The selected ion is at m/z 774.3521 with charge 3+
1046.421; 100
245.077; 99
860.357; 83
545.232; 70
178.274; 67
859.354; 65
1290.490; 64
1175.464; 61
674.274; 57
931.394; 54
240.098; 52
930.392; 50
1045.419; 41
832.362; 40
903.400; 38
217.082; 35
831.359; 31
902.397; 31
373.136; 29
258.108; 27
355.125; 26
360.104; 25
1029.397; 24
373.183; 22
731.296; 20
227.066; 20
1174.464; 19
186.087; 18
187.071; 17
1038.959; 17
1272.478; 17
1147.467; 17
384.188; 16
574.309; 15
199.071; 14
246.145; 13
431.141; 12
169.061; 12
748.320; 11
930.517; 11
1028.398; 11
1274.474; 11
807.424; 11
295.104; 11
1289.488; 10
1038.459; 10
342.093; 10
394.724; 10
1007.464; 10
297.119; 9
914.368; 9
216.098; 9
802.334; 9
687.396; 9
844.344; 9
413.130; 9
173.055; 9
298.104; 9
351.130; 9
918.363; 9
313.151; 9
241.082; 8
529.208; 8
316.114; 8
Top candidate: SVIHHLTAASSEM(+15.99)DEEHGQLN
Estimated confidence: 0.60
Precursor neutral mass: 2320.034 Da
Fragment ions:
1046.421; 100 unknown
245.077; 99 unknown
860.357; 83 unknown
545.232; 70 unknown
178.274; 67 unknown
859.354; 65 unknown
1290.490; 64 unknown
1175.464; 61 unknown
674.274; 57 unknown
931.394; 54 unknown
240.098; 52 unknown
930.392; 50 unknown
1045.419; 41 unknown
832.362; 40 unknown
903.400; 38 unknown
217.082; 35 unknown
831.359; 31 unknown
902.397; 31 unknown
373.136; 29 unknown
258.108; 27 unknown
355.125; 26 unknown
360.104; 25 unknown
1029.397; 24 unknown
373.183; 22 unknown
731.296; 20 unknown
227.066; 20 unknown
1174.464; 19 unknown
186.087; 18 unknown
187.071; 17 unknown
1038.959; 17 b(19)²⁺+i
1272.478; 17 unknown
1147.467; 17 unknown
384.188; 16 unknown
574.309; 15 b(5)
199.071; 14 unknown
246.145; 13 y(2)
431.141; 12 unknown
169.061; 12 unknown
748.320; 11 unknown
930.517; 11 b(9)
1028.398; 11 unknown
1274.474; 11 unknown
807.424; 11 unknown
295.104; 11 unknown
1289.488; 10 unknown
1038.459; 10 b(19)²⁺
342.093; 10 unknown
394.724; 10 b(7)²⁺
1007.464; 10 unknown
297.119; 9 unknown
914.368; 9 unknown
216.098; 9 unknown
802.334; 9 unknown
687.396; 9 b(6)
844.344; 9 unknown
413.130; 9 unknown
173.055; 9 unknown
298.104; 9 unknown
351.130; 9 unknown
918.363; 9 unknown
313.151; 9 unknown
241.082; 8 unknown
529.208; 8 unknown
316.114; 8 unknown

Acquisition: Proteolysis: trypsin. The mass spectrometer was Orbitrap Fusion Lumos.